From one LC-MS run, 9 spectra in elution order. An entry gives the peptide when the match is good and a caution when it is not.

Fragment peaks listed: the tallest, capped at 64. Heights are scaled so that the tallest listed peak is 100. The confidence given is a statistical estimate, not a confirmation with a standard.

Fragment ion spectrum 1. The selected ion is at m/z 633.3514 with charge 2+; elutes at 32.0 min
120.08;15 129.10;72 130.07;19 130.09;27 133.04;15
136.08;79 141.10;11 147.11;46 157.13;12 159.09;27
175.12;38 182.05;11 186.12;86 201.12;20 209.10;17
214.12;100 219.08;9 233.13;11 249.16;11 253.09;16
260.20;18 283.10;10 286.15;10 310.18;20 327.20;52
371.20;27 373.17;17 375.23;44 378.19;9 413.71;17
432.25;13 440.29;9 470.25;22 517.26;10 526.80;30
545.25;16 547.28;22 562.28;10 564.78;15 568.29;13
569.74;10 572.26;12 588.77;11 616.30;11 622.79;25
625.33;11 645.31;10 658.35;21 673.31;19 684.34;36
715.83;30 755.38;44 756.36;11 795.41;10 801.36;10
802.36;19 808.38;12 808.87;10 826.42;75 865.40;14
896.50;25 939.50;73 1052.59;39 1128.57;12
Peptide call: NVIIAAHGN(deam)SLR (very strong, 98%)
Precursor error: -0.4 ppm
Species: Dicentrarchus labrax
Observed mass: 1264.688 Da
Matched peaks:
y(1)+	175.12
a(2)+	186.12
int SL	201.12
int AH	209.10
b(2)+	214.12
b(3)-NH3+	310.18
b(3)+	327.20
int GN(deam)SL	373.17
y(3)+	375.23
y(7)++	378.19
y(8)++	413.71
b(4)+	440.29
y(9)++	470.25
y(10)++	526.80
y(5)+	547.28
y(6)+	684.34
y(7)+	755.38
y(8)+	826.42
y(9)+	939.50
y(10)+	1052.59

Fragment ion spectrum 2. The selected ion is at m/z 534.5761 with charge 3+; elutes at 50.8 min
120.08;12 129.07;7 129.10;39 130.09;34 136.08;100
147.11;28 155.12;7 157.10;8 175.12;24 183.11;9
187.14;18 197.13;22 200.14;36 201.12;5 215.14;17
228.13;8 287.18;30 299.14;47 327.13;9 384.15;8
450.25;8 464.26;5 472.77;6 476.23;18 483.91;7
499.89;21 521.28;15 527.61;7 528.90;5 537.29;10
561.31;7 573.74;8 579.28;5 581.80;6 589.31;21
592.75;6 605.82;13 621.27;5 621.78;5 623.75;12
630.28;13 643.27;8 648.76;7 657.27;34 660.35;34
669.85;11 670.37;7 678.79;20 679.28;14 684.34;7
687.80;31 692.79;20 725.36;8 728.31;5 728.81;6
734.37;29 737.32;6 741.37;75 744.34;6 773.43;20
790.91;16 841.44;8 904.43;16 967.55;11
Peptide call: NLDIYEQQAAEAAK plus a calcium ion in place of two protons (+37.947 Da), site not determined (weak, 40%) or something else (weak, 60%)
Observed mass: 1600.706 Da
Matched peaks:
y(1)-H2O+	129.10
y(1)-NH3+	130.09
imm(Y)	136.08
y(1)+	147.11
a(2)+	200.14
y(2)-NH3+	201.12
b(2)+	228.13
parent-NH3+++	528.90
y(10)++	573.74
y(11)-H2O++	621.27
y(11)-H2O++ isotope	621.78
y(11)++	630.28
y(12)-H2O++	678.79
y(12)-NH3++	679.28
y(12)++	687.80
y(13)++	744.34

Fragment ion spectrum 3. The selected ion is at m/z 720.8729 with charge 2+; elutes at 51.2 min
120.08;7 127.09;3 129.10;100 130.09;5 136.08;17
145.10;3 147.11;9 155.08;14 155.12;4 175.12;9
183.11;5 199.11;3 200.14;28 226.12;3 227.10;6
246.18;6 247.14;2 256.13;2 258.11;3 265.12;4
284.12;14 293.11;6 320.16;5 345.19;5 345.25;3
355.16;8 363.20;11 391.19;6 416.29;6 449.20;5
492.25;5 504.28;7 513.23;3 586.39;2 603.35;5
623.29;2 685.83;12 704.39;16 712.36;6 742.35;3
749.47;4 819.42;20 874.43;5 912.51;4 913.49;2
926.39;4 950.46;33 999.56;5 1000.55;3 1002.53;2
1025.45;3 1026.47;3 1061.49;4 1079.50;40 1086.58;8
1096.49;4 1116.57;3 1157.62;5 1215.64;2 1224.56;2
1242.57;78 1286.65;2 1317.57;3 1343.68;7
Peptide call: PGEASSYYAVAVVK (very strong, 99%)
Precursor error: +1.1 ppm
Species: Dicentrarchus labrax
Observed mass: 1439.731 Da
Cleavage: one end was not made by the enzyme
Matched peaks:
a(2)+	127.09
y(1)-H2O+	129.10
y(1)-NH3+	130.09
imm(Y)	136.08
y(1)+	147.11
b(2)+	155.08
y(2)+	246.18
a(3)+	256.13
int GEA	258.11
b(3)+	284.12
y(3)+	345.25
b(4)+	355.16
y(4)+	416.29
y(6)+	586.39
parent-NH3++	712.36
y(8)+	912.51
b(9)+	926.39
y(9)+	999.56
b(10)+	1025.45
y(10)+	1086.58
b(11)+	1096.49
y(11)+	1157.62
y(12)+	1286.65
y(13)+	1343.68

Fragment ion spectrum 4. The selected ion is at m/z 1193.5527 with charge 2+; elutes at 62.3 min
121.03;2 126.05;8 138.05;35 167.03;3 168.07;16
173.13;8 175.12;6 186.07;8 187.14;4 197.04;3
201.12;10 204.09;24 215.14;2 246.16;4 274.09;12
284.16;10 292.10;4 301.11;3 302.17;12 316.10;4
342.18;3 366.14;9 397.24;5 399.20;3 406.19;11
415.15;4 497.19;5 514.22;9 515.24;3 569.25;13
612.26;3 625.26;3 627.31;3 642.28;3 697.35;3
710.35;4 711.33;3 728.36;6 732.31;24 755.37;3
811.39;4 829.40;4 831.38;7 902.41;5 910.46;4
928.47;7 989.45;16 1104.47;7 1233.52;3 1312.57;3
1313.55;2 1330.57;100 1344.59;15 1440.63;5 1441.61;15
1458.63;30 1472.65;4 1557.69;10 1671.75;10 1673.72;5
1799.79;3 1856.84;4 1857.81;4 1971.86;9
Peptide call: TVTLN(deam)GQNVQPEDSAVYYC(cam)AR (strong, 85%) or TVTLNGQ(deam)NVQPEDSAVYYC(cam)AR (very weak, 10%)
The fragments leave the site open.
Precursor error: +0.1 ppm
Observed mass: 2385.091 Da
Matched peaks (top candidate):
a(2)+	173.13
y(1)+	175.12
int TL-CO	187.14
b(2)+	201.12
int TL	215.14
y(2)+	246.16
b(3)-H2O+	284.16
int N(deam)GQ	301.11
b(3)+	302.17
int QNV	342.18
b(4)-H2O+	397.24
int GQNV	399.20
y(3)+	406.19
int N(deam)GQN	415.15
y(4)+	569.25
b(7)-H2O+	697.35
y(5)+	732.31
b(8)-H2O+	811.39
b(8)+	829.40
y(6)+	831.38
y(7)+	902.41
b(9)-H2O+	910.46
b(9)+	928.47
y(8)+	989.45
y(9)+	1104.47
y(10)+	1233.52
y(11)-H2O+	1312.57
y(11)-NH3+	1313.55
y(11)+	1330.57
y(12)-H2O+	1440.63
y(12)-NH3+	1441.61
y(12)+	1458.63
y(13)+	1557.69
y(14)+	1671.75
y(15)+	1799.79
y(17)+	1971.86

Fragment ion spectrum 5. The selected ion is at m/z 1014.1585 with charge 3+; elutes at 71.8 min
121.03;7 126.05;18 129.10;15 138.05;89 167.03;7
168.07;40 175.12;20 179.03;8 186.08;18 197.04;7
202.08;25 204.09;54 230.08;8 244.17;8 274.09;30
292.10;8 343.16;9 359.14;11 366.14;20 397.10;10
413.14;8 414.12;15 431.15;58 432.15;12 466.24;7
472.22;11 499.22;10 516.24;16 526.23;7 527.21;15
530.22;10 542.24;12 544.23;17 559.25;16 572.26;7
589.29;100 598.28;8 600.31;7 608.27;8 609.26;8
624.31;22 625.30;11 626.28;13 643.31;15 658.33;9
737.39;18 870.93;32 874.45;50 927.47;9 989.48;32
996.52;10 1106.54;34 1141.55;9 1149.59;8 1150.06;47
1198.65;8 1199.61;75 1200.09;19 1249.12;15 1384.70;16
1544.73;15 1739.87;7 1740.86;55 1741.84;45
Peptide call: SNNDIVVSPTC(cam)LPVC(cam)GQPIN(deam)HISAYQR (very strong, 99%)
Precursor error: -0.2 ppm
Observed mass: 3039.454 Da
Matched peaks:
y(1)+	175.12
b(2)+	202.08
int ND	230.08
int NDI	343.16
int PTC(cam)	359.14
b(4)-H2O+	413.14
b(4)-NH3+	414.12
b(4)+	431.15
y(3)+	466.24
int PTC(cam)L	472.22
a(5)+	516.24
b(5)-H2O+	526.23
b(5)-NH3+	527.21
int PVC(cam)GQ	542.24
b(5)+	544.23
y(10)++	600.31
y(5)+	624.31
b(6)-NH3+	626.28
b(6)+	643.31
y(6)+	737.39
y(15)++	870.93
y(7)+	874.45
y(16)++	927.47
y(8)+	989.48
y(19)++	1106.54
y(20)-NH3++	1141.55
y(20)++	1150.06
y(10)+	1199.61
y(22)++	1249.12
y(12)+	1384.70
y(13)+	1544.73
y(15)+	1740.86

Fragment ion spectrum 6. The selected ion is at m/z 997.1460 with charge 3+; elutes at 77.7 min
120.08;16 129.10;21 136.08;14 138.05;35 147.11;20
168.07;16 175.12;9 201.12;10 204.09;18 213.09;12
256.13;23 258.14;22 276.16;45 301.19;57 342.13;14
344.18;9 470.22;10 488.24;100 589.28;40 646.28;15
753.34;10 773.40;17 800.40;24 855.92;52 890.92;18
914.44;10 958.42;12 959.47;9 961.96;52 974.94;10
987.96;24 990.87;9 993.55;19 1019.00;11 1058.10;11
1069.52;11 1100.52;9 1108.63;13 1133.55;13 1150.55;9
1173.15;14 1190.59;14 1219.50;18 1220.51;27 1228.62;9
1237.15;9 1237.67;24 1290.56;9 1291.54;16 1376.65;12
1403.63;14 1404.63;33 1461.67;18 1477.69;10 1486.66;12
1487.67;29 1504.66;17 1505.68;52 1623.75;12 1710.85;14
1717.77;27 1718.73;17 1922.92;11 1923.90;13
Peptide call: SSVSSYLETIPDPQQEKWNPC(cam)LEPGK (weak, 40%) or something else (weak, 60%)
Observed mass: 2988.416 Da
Matched peaks:
y(1)-H2O+	129.10
imm(Y)	136.08
y(1)+	147.11
b(3)-H2O+	256.13
y(3)+	301.19
int LET	344.18
y(7)+	800.40
y(14)++	855.92
y(8)+	914.44
y(16)++	961.96
y(9)+	1100.52
y(19)++	1133.55
y(10)+	1228.62
b(13)+	1376.65
b(14)-NH3+	1487.67
y(14)+	1710.85
y(16)+	1922.92

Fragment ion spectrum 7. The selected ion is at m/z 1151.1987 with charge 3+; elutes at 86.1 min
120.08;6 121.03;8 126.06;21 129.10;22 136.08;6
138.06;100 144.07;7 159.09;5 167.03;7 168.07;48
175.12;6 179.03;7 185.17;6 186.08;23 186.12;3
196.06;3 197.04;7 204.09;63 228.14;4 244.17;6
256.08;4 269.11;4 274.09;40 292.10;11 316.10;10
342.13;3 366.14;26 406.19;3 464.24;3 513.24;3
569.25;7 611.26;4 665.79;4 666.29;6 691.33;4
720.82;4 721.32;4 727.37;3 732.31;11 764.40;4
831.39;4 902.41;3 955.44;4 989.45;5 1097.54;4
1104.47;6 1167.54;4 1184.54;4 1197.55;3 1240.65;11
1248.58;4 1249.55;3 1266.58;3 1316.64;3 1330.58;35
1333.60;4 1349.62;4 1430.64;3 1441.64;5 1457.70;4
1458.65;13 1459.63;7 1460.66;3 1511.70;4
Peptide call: FSIDLDSSSNTVTLNGQNVQPEDSAVYYC(cam)AR with an M+1 precursor (strong, 90%)
Observed mass: 3450.574 Da (M+1 peak)
Matched peaks:
imm(F)	120.08
imm(Y)	136.08
y(1)+	175.12
int PED	342.13
y(3)+	406.19
y(4)+	569.25
y(11)++	665.79
y(11)++ isotope	666.29
b(6)+	691.33
y(12)-H2O++	720.82
y(12)-NH3++	721.32
y(5)+	732.31
y(6)+	831.39
y(7)+	902.41
y(8)+	989.45
y(9)+	1104.47
b(11)+	1167.54
y(21)-NH3++	1184.54
b(12)-H2O+	1248.58
b(12)-NH3+	1249.55
b(12)+	1266.58
y(11)+	1330.58
b(13)-H2O+	1349.62
y(12)+	1458.65

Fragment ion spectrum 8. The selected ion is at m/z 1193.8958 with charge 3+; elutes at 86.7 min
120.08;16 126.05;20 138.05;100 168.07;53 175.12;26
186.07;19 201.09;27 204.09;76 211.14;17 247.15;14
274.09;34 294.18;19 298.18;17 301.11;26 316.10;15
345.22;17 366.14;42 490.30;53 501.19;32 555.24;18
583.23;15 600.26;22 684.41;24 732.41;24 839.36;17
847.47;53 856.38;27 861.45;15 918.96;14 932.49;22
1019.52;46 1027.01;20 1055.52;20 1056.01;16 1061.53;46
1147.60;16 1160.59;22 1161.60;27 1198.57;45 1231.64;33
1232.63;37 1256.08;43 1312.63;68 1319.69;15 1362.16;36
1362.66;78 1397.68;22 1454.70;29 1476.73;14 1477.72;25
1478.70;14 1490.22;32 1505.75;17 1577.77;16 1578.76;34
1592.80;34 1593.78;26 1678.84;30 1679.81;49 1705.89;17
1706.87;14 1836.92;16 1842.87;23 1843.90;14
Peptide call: AEANDVANAVLDGNDC(cam)IMLSGETAKGDYPLEAVR with an M+1 precursor (very strong, 99%)
Observed mass: 3578.666 Da (M+1 peak)
Matched peaks:
y(1)+	175.12
b(2)+	201.09
int PL	211.14
y(5)++	294.18
int AND	301.11
y(3)+	345.22
b(5)+	501.19
b(6)-NH3+	583.23
b(6)+	600.26
y(6)+	684.41
b(9)-NH3+	839.36
y(7)+	847.47
b(9)+	856.38
y(17)++	918.96
y(9)+	1019.52
y(19)++	1055.52
y(10)+	1147.60
y(22)++	1198.57
y(23)++	1256.08
y(24)++	1312.63
y(12)+	1319.69
y(25)++	1362.16
y(25)++ isotope	1362.66
y(26)++	1397.68
y(27)++	1454.70
y(28)++	1490.22
y(14)+	1505.75
y(15)+	1592.80
y(16)+	1705.89
y(17)+	1836.92

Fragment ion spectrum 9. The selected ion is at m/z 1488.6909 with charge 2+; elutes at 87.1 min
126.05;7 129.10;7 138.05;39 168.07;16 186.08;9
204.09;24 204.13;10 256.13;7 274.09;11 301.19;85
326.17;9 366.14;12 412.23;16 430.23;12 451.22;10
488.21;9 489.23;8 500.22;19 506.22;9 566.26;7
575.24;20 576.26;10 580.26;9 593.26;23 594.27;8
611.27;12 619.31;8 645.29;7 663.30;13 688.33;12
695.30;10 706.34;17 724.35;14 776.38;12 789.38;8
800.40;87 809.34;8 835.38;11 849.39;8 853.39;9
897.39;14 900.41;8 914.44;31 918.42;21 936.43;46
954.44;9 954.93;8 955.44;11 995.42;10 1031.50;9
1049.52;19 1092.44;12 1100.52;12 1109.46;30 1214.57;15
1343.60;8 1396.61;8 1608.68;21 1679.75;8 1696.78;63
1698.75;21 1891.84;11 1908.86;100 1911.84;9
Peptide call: SSVSSYLETIPDPQQENWNPC(cam)LEPGK with an M+1 precursor (very strong, 98%)
Species: Dicentrarchus labrax
Observed mass: 2975.367 Da (M+1 peak)
Matched peaks:
y(1)-H2O+	129.10
y(2)+	204.13
b(3)-H2O+	256.13
y(3)+	301.19
int IPD	326.17
y(4)+	430.23
int SSYL	451.22
int PC(cam)LE	500.22
int PDPQQ	566.26
b(6)-H2O+	593.26
b(6)+	611.27
int PDPQQE	695.30
b(7)-H2O+	706.34
b(7)+	724.35
y(7)+	800.40
b(8)-H2O+	835.38
b(8)+	853.39
y(8)+	914.44
b(9)-H2O+	936.43
b(9)+	954.44
y(16)++	954.93
y(16)++ isotope	955.44
b(10)-H2O+	1049.52
y(9)+	1100.52
y(10)+	1214.57
y(11)+	1343.60
y(14)-NH3+	1679.75
y(14)+	1696.78
y(16)-NH3+	1891.84
y(16)+	1908.86

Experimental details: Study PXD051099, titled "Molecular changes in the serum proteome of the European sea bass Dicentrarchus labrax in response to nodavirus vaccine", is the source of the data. Sample source (organism): Dicentrarchus labrax. Recorded for this sample: material: blood serum. Protease: trypsin. Spectra were acquired on Orbitrap Exploris 480.